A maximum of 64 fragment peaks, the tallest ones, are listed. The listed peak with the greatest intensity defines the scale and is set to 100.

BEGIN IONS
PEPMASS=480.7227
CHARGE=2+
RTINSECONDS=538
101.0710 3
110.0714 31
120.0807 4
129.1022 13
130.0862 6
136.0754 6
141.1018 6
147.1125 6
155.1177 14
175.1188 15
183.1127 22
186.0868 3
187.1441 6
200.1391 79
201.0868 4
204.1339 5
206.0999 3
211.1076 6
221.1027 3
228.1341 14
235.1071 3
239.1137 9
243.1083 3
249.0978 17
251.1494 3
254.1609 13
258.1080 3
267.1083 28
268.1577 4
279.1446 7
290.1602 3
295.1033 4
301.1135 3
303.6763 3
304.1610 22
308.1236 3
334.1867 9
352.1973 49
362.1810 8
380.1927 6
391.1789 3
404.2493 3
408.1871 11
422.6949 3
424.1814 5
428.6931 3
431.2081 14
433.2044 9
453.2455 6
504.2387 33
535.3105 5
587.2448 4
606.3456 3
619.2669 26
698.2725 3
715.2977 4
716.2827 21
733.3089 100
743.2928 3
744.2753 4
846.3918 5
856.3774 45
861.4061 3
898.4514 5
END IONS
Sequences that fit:
1. NLNDAEER: confident, 99%
Modified residues: none
Elemental formula: C37H61N13O17
Theoretical neutral mass: 959.4308 Da
Share of listed intensity explained: 44%
Cleavages seen: 7 of 7
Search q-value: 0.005
Organism: Homo sapiens
Residues whose order the peaks leave open: none
What each peak is: y(1) at 175.1188; a(2) at 200.1391; int(AE) at 201.0868; b(2)-17 at 211.1076; b(2) at 228.1341; int(NDA) at 301.1135; y(2) at 304.1610; y(3) at 433.2044; y(4) at 504.2387; y(5) at 619.2669; y(6)-18 at 715.2977; y(6)-17 at 716.2827; y(6) at 733.3089; y(7) at 846.3918

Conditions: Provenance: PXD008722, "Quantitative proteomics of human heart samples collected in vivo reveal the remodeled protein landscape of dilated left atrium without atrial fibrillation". The specimen is from Homo sapiens. Recorded for this sample: material: right atrium biopsy; clinical group: mitral valve regurgitation; fraction: 9. Protease for the digest: trypsin. Setup: Q Exactive, HCD.